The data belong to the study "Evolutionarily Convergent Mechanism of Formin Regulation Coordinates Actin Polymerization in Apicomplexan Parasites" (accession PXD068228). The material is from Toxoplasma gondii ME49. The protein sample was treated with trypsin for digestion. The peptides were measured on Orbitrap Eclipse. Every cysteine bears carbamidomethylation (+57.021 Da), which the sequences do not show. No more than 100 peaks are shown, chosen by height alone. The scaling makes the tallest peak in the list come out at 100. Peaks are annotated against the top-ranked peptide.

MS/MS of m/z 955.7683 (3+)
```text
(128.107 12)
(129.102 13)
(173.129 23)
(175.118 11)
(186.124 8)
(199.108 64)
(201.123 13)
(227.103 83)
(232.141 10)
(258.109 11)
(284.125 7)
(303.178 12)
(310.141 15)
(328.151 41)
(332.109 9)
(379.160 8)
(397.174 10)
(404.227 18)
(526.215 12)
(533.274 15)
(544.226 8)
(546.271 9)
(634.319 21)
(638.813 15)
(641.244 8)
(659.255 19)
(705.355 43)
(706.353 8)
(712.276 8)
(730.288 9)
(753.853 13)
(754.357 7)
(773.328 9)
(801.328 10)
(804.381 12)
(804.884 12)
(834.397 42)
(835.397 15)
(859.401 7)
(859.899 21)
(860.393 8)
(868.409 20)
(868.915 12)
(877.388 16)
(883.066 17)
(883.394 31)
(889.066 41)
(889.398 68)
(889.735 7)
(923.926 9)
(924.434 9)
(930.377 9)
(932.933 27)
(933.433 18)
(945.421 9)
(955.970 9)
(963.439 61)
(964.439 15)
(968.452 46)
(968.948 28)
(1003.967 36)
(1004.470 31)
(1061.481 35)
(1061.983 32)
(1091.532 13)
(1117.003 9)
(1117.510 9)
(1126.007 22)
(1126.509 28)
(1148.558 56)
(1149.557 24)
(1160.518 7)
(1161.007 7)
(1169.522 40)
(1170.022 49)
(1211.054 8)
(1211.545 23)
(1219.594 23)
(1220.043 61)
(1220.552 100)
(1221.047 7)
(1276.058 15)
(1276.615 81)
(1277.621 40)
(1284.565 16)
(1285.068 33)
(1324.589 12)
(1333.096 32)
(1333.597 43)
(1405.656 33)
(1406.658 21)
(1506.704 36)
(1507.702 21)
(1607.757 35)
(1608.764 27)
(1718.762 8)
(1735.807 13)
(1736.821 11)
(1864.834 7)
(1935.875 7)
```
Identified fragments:
173.129	a2
175.118	y1
186.124	int(GK)
199.108	int(TP)
201.123	b2
227.103	int(PE)
232.141	y2
258.109	int(EQ)
303.178	y3
310.141	int(TPE-H2O)
328.151	int(TPE)
332.109	int(SED)
404.227	y4
533.274	y5
544.226	int(PETSE)
546.271	y10^2+
634.319	y6
638.813	y13^2+
659.255	int(PETSED)
705.355	y7
706.353	y7 isotope
753.853	y15^2+
754.357	y15^2+ isotope
804.381	y16^2+
804.884	y16^2+ isotope
834.397	y8
835.397	y8 isotope
859.401	y17-H2O^2+
859.899	y17-NH3^2+
860.393	y17-NH3^2+ isotope
868.409	y17^2+
868.915	y17^2+ isotope
889.066	y26^3+
889.398	y26^3+ isotope
889.735	y26^3+ 2nd isotope
923.926	y18-H2O^2+
924.434	y18-H2O^2+ isotope
932.933	y18^2+
933.433	y18^2+ isotope
945.421	y9-H2O
963.439	y9
964.439	y9 isotope
968.452	y19^2+
968.948	y19^2+ isotope
1003.967	y20^2+
1004.470	y20^2+ isotope
1061.481	y21^2+
1061.983	y21^2+ isotope
1091.532	y10
1117.003	y22-H2O^2+
1117.510	y22-H2O^2+ isotope
1126.007	y22^2+
1126.509	y22^2+ isotope
1148.558	y11
1149.557	y11 isotope
1160.518	y23-H2O^2+
1169.522	y23^2+
1170.022	y23^2+ isotope
1219.594	y12
1220.043	y24^2+
1220.552	y24^2+ isotope
1221.047	y24^2+ 2nd isotope
1276.058	y25-NH3^2+
1276.615	y13
1277.621	y13 isotope
1284.565	y25^2+
1285.068	y25^2+ isotope
1324.589	y26-NH3^2+
1333.096	y26^2+
1333.597	y26^2+ isotope
1405.656	y14
1406.658	y14 isotope
1506.704	y15
1507.702	y15 isotope
1607.757	y16
1608.764	y16 isotope
1735.807	y17
1736.821	y17 isotope
1935.875	y19
Peptide: VTPETSEDAAEQTTEGAGKEEATETAGR (high)
Calculated monoisotopic mass: 2864.2795 Da
Precursor error: +1.2 ppm
Backbone bonds with an ion: 26 of 27
Protein match: Long-chain fatty acid CoA ligase, putative (TGME49_243800, S8FA45)
Taxon: Toxoplasma gondii
Observed mass: 2864.283 Da
Order not shown by the fragments: V1-T2